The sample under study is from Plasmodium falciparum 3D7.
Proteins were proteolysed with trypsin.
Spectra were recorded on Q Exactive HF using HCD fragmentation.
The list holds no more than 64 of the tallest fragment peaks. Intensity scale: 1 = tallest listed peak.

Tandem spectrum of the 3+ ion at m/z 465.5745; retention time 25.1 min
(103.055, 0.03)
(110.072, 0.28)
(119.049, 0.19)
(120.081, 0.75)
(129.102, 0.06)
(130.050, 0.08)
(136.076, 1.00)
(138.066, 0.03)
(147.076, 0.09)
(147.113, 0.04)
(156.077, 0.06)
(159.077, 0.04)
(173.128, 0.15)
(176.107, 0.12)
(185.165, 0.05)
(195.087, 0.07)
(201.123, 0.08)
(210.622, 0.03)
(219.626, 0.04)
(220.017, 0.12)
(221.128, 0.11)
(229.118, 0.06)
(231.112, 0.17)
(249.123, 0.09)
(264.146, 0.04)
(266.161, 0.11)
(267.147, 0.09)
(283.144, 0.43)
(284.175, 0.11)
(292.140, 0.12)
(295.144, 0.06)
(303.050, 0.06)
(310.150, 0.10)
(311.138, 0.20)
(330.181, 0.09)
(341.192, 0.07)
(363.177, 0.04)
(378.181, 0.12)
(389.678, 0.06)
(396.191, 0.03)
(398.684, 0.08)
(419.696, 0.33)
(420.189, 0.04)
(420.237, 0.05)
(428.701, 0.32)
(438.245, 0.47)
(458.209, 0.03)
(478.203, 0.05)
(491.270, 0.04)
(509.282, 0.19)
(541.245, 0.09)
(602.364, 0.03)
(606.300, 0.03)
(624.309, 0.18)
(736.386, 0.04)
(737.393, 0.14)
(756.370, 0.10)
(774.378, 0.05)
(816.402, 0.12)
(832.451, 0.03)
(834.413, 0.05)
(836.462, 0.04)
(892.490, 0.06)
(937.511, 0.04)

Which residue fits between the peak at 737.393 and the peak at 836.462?
The gap equals 99.069 and corresponds to valine (V), which has a residue mass of 99.068.

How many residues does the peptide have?
The peptide is 12 residues long.

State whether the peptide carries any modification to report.
The answer is no.

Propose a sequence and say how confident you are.
#1 YFFTVIDAPGHK | confident

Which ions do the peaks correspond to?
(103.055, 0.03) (unknown)
(110.072, 0.28) (imm(H))
(119.049, 0.19) (unknown)
(120.081, 0.75) (imm(F))
(129.102, 0.06) (y1-H2O+)
(130.050, 0.08) (unknown)
(136.076, 1.00) (imm(Y))
(138.066, 0.03) (unknown)
(147.076, 0.09) (unknown)
(147.113, 0.04) (y1+)
(156.077, 0.06) (unknown)
(159.077, 0.04) (unknown)
(173.128, 0.15) (TV-CO internal)
(176.107, 0.12) (unknown)
(185.165, 0.05) (unknown)
(195.087, 0.07) (GH internal)
(201.123, 0.08) (TV internal)
(210.622, 0.03) (unknown)
(219.626, 0.04) (y4++)
(220.017, 0.12) (unknown)
(221.128, 0.11) (FT-CO internal)
(229.118, 0.06) (ID internal)
(231.112, 0.17) (FT-H2O internal)
(249.123, 0.09) (FT internal)
(264.146, 0.04) (unknown)
(266.161, 0.11) (y2-H2O+)
(267.147, 0.09) (y2-NH3+)
(283.144, 0.43) (a2+)
(284.175, 0.11) (y2+)
(292.140, 0.12) (PGH internal)
(295.144, 0.06) (FF internal)
(303.050, 0.06) (unknown)
(310.150, 0.10) (unknown)
(311.138, 0.20) (b2+)
(330.181, 0.09) (unknown)
(341.192, 0.07) (y3+)
(363.177, 0.04) (APGH internal)
(378.181, 0.12) (FFT-H2O internal)
(389.678, 0.06) (unknown)
(396.191, 0.03) (FFT internal)
(398.684, 0.08) (unknown)
(419.696, 0.33) (unknown)
(420.189, 0.04) (unknown)
(420.237, 0.05) (y4-H2O+)
(428.701, 0.32) (unknown)
(438.245, 0.47) (y4+)
(458.209, 0.03) (b3+)
(478.203, 0.05) (unknown)
(491.270, 0.04) (unknown)
(509.282, 0.19) (y5+)
(541.245, 0.09) (b4-H2O+)
(602.364, 0.03) (unknown)
(606.300, 0.03) (y6-H2O+)
(624.309, 0.18) (y6+)
(736.386, 0.04) (unknown)
(737.393, 0.14) (y7+)
(756.370, 0.10) (unknown)
(774.378, 0.05) (unknown)
(816.402, 0.12) (unknown)
(832.451, 0.03) (unknown)
(834.413, 0.05) (unknown)
(836.462, 0.04) (y8+)
(892.490, 0.06) (unknown)
(937.511, 0.04) (y9+)

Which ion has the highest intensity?
m/z 136.076, ion imm(Y), the immonium ion of tyrosine.

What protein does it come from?
Elongation factor 1-alpha (PF3D7_1357000, Q8I0P6), residues 85 to 96.

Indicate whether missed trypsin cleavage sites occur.
Missed sites: 0.

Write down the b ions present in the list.
b2 and b3.